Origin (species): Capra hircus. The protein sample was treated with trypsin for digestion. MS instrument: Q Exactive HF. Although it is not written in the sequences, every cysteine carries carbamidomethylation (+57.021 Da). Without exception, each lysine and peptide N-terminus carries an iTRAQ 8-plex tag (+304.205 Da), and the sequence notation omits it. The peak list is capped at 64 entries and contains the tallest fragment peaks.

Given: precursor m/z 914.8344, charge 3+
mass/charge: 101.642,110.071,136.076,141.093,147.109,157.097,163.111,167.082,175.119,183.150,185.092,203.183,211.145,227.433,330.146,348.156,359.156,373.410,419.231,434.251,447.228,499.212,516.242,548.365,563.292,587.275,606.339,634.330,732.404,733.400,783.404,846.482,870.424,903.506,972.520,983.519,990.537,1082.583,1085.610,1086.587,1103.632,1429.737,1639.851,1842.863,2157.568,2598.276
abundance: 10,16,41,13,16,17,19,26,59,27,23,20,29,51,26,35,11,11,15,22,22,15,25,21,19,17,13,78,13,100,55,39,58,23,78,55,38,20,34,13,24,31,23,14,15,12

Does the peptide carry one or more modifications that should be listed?
No.

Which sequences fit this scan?
EEAVLGSIPLPSYVISPVAPEDR
Assignment confidence: confident, 99%

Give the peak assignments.
* 136.076 = Y immonium
* 157.097 = internal PS-CO
* 167.082 = internal PS-H2O
* 175.119 = y1
* 183.150 = internal IP-CO
* 185.092 = internal PS
* 211.145 = internal IP
* 330.146 = internal PSY-H2O
* 348.156 = internal PSY
* 434.251 = b1
* 499.212 = y4-NH3
* 516.242 = y4
* 563.292 = b2
* 587.275 = y5
* 606.339 = a3
* 634.330 = b3
* 733.400 = b4
* 783.404 = y7
* 846.482 = b5
* 870.424 = y8
* 903.506 = b6
* 972.520 = b7-H2O
* 983.519 = y9
* 990.537 = b7
* 1082.583 = y10
* 1085.610 = b8-H2O
* 1103.632 = b8
* 1429.737 = y13
* 1639.851 = y15

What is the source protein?
Pleckstrin homology domain-containing family A member 7 (PLEKHA7, A0A452EGM9), residues 243 to 265 (not unique: other genes encoding it, 6).

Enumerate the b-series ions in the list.
b1, b2, b3, b4, b5, b6, b7 and b8.